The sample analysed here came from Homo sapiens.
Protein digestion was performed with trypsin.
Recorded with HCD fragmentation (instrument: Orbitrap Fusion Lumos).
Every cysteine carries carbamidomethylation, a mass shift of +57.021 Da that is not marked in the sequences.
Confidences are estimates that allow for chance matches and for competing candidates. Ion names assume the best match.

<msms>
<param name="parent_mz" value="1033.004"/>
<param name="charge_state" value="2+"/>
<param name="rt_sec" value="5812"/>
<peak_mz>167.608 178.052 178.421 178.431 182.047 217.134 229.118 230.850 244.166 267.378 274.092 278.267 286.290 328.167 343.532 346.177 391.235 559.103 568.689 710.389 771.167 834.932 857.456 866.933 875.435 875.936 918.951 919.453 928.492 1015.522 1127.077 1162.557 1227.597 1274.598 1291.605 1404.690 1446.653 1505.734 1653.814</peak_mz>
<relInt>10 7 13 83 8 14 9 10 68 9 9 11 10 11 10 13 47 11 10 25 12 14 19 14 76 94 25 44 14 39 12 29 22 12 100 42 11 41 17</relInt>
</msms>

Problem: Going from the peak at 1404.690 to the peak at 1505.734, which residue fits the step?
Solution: The peaks are 101.044 apart, matching threonine (T) with residue mass 101.048.

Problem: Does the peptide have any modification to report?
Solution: Yes, the peptide has oxidation on M9.

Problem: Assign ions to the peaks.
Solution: 1291.61 (y(11)) | 875.94 (y(15)^2 iso1) | 875.44 (y(15)^2) | 244.17 (y(2)) | 391.24 (y(3)) | 919.45 (y(16)^2 iso1) | 1404.69 (y(12)) | 1505.73 (y(13)) | 1015.52 (y(9)) | 1162.56 (y(10)) | 710.39 (y(6)) | 918.95 (y(16)^2) | 857.46 (y(7)) | 928.49 (y(8)) | 346.18 (internal-PFT) | 328.17 (internal-PFT-H2O) | 229.12 (b(2))

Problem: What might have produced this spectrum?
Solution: EVSPFTIEM(ox)SAFGYVFPK (very strong, 99%)

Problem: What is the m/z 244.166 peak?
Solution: The signal at m/z 244.166 is annotated y(2): the last 2 residues (PK), charge 1+.

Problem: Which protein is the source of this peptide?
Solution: Apolipoprotein B-100 (APOB, P04114), residues 3259 to 3276.

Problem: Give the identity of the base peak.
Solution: Assignment for m/z 1291.605: y(11), i.e. the last 11 residues (EMSAFGYVFPK), charge 1+.